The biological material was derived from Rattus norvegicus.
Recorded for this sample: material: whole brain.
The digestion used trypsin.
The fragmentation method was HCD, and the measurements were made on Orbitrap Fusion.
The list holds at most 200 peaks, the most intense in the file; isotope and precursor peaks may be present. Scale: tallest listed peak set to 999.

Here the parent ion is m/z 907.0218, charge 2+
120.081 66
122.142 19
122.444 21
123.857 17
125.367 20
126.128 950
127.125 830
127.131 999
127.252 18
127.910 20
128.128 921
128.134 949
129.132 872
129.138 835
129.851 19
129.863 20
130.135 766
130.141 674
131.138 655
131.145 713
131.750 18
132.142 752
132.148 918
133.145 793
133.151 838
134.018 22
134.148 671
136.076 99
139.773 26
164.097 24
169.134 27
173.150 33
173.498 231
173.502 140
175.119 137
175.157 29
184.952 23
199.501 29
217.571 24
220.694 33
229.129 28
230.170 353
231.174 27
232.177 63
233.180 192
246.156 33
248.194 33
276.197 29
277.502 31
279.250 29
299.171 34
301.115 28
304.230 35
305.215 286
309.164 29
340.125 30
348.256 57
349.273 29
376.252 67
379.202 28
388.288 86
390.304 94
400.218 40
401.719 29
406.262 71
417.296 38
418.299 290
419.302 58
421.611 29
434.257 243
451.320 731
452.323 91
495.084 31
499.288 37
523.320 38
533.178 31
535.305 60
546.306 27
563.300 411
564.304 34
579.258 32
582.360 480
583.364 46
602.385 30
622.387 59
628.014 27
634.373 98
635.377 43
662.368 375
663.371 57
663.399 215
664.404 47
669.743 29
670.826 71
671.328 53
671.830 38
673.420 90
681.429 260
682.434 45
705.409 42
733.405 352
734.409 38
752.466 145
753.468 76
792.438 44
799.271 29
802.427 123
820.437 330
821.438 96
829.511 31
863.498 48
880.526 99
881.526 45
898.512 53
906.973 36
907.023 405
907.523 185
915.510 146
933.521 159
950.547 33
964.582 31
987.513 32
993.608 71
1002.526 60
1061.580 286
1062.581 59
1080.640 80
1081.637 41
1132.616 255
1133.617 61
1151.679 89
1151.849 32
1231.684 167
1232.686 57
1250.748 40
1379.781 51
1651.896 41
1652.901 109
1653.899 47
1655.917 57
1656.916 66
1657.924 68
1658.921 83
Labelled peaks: [(126.128, "reporter"), (127.125, "reporter"), (127.131, "reporter"), (128.128, "reporter"), (128.134, "reporter"), (129.132, "reporter"), (129.138, "reporter"), (130.135, "reporter"), (130.141, "reporter"), (131.138, "reporter"), (131.145, "reporter"), (132.142, "reporter"), (132.148, "reporter"), (133.145, "reporter"), (133.151, "reporter"), (134.148, "reporter"), (299.171, "internal QAV"), (305.215, "cleaved tag"), (400.218, "internal ASLQ"), (406.262, "a1"), (434.257, "b1"), (451.320, "y1"), (452.323, "y1+i"), (535.305, "a2"), (563.300, "b2"), (564.304, "b2+i"), (582.360, "y2"), (583.364, "y2+i"), (634.373, "a3"), (635.377, "a3+i"), (662.368, "b3"), (663.371, "b3+i"), (681.429, "y3"), (682.434, "y3+i"), (705.409, "a4"), (733.405, "b4"), (734.409, "b4+i"), (752.466, "y4"), (753.468, "y4+i"), (792.438, "a5"), (802.427, "b5-18"), (820.437, "b5"), (821.438, "b5+i"), (863.498, "y5-17"), (880.526, "y5"), (881.526, "y5+i"), (898.512, "parent-17^2"), (907.023, "parent^2"), (907.523, "parent^2+i"), (915.510, "b6-18"), (933.521, "b6"), (993.608, "y6"), (1061.580, "b7"), (1062.581, "b7+i"), (1080.640, "y7"), (1081.637, "y7+i"), (1132.616, "b8"), (1133.617, "b8+i"), (1151.679, "y8"), (1231.684, "b9"), (1232.686, "b9+i"), (1250.748, "y9"), (1379.781, "y10")]
Leading candidate: [TMTpro]-EEVASLQAVMK[TMTpro] - 0.99
Modifications: a TMTpro tag on the N-terminus and a TMTpro tag on K11
Molecular formula: C67[13C]14H139N15[15N]4O24S
Theoretical neutral mass: 1812.0312 Da
Precursor error: -1.2 ppm
Matched intensity: 82%
Bonds covered: 10 of 10
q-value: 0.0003
Protein: Rab GTPase-binding effector protein 1 (Rabep1, O35550)
Organism: Rattus norvegicus
Neutral mass: 1812.029 Da